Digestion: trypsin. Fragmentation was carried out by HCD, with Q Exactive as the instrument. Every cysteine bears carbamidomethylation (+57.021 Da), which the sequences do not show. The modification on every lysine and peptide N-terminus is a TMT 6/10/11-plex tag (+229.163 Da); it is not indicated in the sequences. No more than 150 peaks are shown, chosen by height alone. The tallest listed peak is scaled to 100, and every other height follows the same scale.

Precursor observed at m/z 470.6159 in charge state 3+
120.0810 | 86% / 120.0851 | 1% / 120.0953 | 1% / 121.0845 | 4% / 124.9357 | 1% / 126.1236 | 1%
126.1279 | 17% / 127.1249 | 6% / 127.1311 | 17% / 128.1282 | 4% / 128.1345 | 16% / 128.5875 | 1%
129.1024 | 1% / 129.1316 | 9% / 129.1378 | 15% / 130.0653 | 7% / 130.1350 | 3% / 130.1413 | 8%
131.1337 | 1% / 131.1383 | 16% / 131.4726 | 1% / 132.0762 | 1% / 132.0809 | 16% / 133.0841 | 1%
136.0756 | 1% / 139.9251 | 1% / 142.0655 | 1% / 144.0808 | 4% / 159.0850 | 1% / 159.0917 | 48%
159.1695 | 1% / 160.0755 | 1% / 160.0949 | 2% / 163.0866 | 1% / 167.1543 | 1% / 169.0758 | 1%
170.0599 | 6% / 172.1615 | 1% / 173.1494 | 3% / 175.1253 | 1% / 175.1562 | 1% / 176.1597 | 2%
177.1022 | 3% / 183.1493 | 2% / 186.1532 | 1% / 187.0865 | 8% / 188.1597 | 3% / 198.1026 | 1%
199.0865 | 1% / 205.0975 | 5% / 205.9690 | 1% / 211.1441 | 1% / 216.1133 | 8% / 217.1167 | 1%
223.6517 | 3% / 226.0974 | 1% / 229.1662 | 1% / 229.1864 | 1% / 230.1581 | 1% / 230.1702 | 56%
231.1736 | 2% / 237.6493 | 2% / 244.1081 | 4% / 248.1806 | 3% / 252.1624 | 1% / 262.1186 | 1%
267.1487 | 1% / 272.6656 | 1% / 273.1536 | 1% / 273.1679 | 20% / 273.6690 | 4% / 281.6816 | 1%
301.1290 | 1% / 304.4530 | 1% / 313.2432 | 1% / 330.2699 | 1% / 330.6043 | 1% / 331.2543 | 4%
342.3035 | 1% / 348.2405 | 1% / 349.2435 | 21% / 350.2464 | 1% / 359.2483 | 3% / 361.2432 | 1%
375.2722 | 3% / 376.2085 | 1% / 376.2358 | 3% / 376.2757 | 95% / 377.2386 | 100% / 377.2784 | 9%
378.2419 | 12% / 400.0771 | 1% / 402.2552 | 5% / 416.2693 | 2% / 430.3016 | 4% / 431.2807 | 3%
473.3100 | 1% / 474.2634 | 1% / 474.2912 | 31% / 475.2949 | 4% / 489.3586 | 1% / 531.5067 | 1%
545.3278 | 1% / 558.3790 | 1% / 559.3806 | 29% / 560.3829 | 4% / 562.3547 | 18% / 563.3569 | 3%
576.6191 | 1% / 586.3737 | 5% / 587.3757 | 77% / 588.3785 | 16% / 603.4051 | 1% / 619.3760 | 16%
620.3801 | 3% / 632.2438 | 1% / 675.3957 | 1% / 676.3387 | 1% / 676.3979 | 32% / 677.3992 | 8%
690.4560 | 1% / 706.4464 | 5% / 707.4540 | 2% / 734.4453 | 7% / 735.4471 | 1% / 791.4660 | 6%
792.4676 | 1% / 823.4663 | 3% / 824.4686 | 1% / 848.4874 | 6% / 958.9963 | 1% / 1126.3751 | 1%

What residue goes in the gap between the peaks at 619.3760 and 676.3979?
Difference 57.0219, in line with glycine (G) (residue mass 57.0215).

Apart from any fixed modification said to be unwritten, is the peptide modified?
Modifications to report: none.

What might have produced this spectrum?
{"FPLFGGWK": "very high"}

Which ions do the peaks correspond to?
376.2757 = y1 | 562.3547 = y2 | 281.6816 = y2++ | 619.3760 = y3 | 676.3979 = y4 | 823.4663 = y5 | 377.2386 = b1 | 474.2912 = b2 | 587.3757 = b3 | 734.4453 = b4 | 791.4660 = b5 | 848.4874 = b6 | 359.2483 = y1-NH3 | 545.3278 = y2-NH3 | 273.1679 = y2-NH3++ | 349.2435 = a1 | 559.3806 = a3 | 706.4464 = a4 | 177.1022 = internal FG-CO | 183.1493 = internal PL-CO | 205.0975 = internal FG | 211.1441 = internal PL | 216.1133 = internal GW-CO | 244.1081 = internal GW | 262.1186 = internal FGG | 301.1290 = internal GGW | 120.0810 = imm(F) | 159.0917 = imm(W) | 230.1702 = cleaved tag | 126.1236 = reporter ion | 126.1279 = reporter ion | 127.1249 = reporter ion | 127.1311 = reporter ion | 128.1282 = reporter ion | 128.1345 = reporter ion | 129.1316 = reporter ion | 129.1378 = reporter ion | 130.1350 = reporter ion | 130.1413 = reporter ion | 131.1337 = reporter ion | 131.1383 = reporter ion | 121.0845 = imm(F) isotope | 160.0949 = imm(W) isotope | 217.1167 = internal GW-CO isotope | 231.1736 = cleaved tag isotope | 273.6690 = y2-NH3++ isotope | 350.2464 = a1 isotope | 377.2784 = y1 isotope | 378.2419 = b1 isotope | 475.2949 = b2 isotope | 560.3829 = a3 isotope | 563.3569 = y2 isotope | 588.3785 = b3 isotope | 620.3801 = y3 isotope | 677.3992 = y4 isotope | 707.4540 = a4 isotope | 735.4471 = b4 isotope | 792.4676 = b5 isotope | 824.4686 = y5 isotope

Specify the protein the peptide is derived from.
Dolichyl-diphosphooligosaccharide--protein glycosyltransferase subunit 1 (RPN1, P04843), residues 320 to 327.